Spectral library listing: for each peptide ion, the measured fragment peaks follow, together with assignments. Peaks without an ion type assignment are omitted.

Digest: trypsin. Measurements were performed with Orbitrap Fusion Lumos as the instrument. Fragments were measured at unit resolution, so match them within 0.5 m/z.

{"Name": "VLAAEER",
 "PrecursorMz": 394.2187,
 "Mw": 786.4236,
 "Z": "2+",
 "peaks": [[175.2,183,"y1"],[185.2,561,"a2"],[213.2,179,"b2"],[287.2,79,"y2-NH3"],[288.2,100,"y5++"],[304.2,283,"y2"],[355.3,45,"b4"],[487.2,37,"y4-NH3"],[504.2,250,"y4"],[575.2,1000,"y5"],[688.4,241,"y6"]]}
How sure: 99%

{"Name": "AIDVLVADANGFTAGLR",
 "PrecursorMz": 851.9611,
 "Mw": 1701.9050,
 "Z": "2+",
 "peaks": [[120.1,55,"imm F"],[157.1,281,"a2 or y1-H2O"],[175.2,131,"y1"],[185.2,354,"b2"],[300.2,1000,"b3"],[328.2,309,"y3-NH3"],[345.2,67,"y3"],[371.1,427,"a4"],[399.2,672,"b4"],[416.3,83,"y4"],[484.3,126,"a5"],[512.2,197,"b5"],[517.2,107,"y5"],[611.3,39,"b6"],[664.3,31,"y6"],[721.4,150,"y7"],[797.4,18,"b8"],[818.4,38,"y8-NH3"],[835.4,272,"y8"],[906.4,607,"y9"],[907.4,16,"y9 M+1"],[1092.5,59,"y11"],[1191.6,75,"y12"]]}
How sure: 99%

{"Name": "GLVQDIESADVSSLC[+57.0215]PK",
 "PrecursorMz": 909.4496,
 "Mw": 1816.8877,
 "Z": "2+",
 "peaks": [[129.1,129,"y1-H2O"],[143.1,336,"a2"],[147.0,87,"y1"],[171.1,369,"b2"],[226.1,222,"y2-H2O"],[244.1,1000,"y2"],[270.2,324,"b3"],[404.2,795,"y3"],[513.2,121,"b5"],[517.4,119,"y4"],[604.2,316,"y5"],[691.3,469,"y6"],[765.8,98,"y14-H2O++"],[790.4,344,"y7"],[791.2,54,"y7 M+1"],[905.3,266,"y8"],[976.5,185,"y9"],[1192.4,50,"y11"],[1305.6,28,"y12"],[1420.7,35,"y13"],[1548.7,47,"y14"]]}
How sure: 99%

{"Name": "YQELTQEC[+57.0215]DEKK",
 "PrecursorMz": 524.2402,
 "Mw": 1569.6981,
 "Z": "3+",
 "peaks": [[129.2,195,"y1-H2O or y2-H2O++"],[136.1,1000,"imm Y"],[147.1,170,"y1"],[258.1,131,"y2-NH3"],[275.2,203,"y2"],[292.1,185,"b2"],[386.2,61,"y3-H2O"],[404.3,118,"y3"],[421.1,78,"b3"],[519.3,216,"y4 or y8++"],[534.2,33,"b4"],[617.3,54,"b5-H2O"],[631.2,99,"y10-H2O++"],[640.3,101,"y10++"],[679.2,163,"y5"],[808.4,274,"y6"],[809.3,30,"y6 M+1"],[919.4,81,"y7-NH3"],[936.4,36,"y7"],[937.3,17,"y7 M+1"]]}
How sure: 99%

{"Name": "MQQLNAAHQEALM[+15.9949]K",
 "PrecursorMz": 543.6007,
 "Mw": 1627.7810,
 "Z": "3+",
 "peaks": [[104.1,1000,"imm M"],[110.1,288,"imm H"],[129.1,556,"y1-H2O"],[147.1,344,"y1"],[260.1,489,"b2"],[294.2,403,"y2"],[388.2,144,"b3"],[407.2,169,"y3"],[436.7,289,"y7++"],[478.3,222,"y4"],[564.8,277,"y10++"],[589.3,183,"y5-H2O"],[607.5,139,"y5"],[621.2,174,"y11++"],[676.4,886,"y12-H2O++"],[735.4,138,"y6"],[872.4,253,"y7"],[873.4,81,"y7 M+1"],[943.5,246,"y8"]]}
How sure: 99%